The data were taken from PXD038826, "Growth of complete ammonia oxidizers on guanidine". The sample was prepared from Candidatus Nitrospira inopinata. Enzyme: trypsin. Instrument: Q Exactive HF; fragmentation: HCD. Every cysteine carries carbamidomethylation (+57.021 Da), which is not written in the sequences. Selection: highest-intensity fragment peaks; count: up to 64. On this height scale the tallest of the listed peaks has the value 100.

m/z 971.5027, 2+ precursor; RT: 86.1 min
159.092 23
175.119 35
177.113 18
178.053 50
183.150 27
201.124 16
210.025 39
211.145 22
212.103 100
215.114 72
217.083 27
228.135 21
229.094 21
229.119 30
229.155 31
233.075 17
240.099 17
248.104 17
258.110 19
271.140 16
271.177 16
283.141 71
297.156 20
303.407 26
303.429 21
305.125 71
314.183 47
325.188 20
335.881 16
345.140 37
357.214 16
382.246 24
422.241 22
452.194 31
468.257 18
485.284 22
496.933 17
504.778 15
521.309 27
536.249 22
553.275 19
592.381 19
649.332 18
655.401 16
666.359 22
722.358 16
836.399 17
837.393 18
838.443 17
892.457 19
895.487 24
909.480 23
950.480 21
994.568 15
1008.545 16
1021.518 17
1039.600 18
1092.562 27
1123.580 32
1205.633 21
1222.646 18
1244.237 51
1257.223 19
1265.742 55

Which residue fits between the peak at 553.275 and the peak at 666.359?
Observed 113.084, residue mass 113.084, matched to leucine or isoleucine (L/I).

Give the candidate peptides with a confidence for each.
NNPGGLLTAAVDVSEQFLP (prob. 99%)

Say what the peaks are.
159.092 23 ?
175.119 35 ?
177.113 18 ?
178.053 50 ?
183.150 27 ?
201.124 16 ?
210.025 39 ?
211.145 22 y2-H2O
212.103 100 ?
215.114 72 ?
217.083 27 ?
228.135 21 ?
229.094 21 b2
229.119 30 ?
229.155 31 y2
233.075 17 ?
240.099 17 ?
248.104 17 ?
258.110 19 ?
271.140 16 ?
271.177 16 ?
283.141 71 ?
297.156 20 ?
303.407 26 ?
303.429 21 ?
305.125 71 ?
314.183 47 ?
325.188 20 ?
335.881 16 ?
345.140 37 ?
357.214 16 ?
382.246 24 ?
422.241 22 ?
452.194 31 ?
468.257 18 ?
485.284 22 ?
496.933 17 ?
504.778 15 ?
521.309 27 ?
536.249 22 b6-NH3
553.275 19 b6
592.381 19 ?
649.332 18 b7-NH3
655.401 16 ?
666.359 22 b7
722.358 16 ?
836.399 17 ?
837.393 18 ?
838.443 17 b9
892.457 19 b10-NH3
895.487 24 ?
909.480 23 b10
950.480 21 ?
994.568 15 ?
1008.545 16 b11
1021.518 17 ?
1039.600 18 ?
1092.562 27 ?
1123.580 32 b12
1205.633 21 ?
1222.646 18 b13
1244.237 51 ?
1257.223 19 ?
1265.742 55 ?

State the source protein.
Carboxy-terminal-processing protease (ctpA, A0A0S4L0D6), residues 239 to 257.

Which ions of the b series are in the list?
b2, b6, b7, b9, b10, b11, b12 and b13.

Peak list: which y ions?
y2.

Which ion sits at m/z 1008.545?
Peak m/z 1008.545 -> b11: the first 11 residues (NNPGGLLTAAV), charge 1+.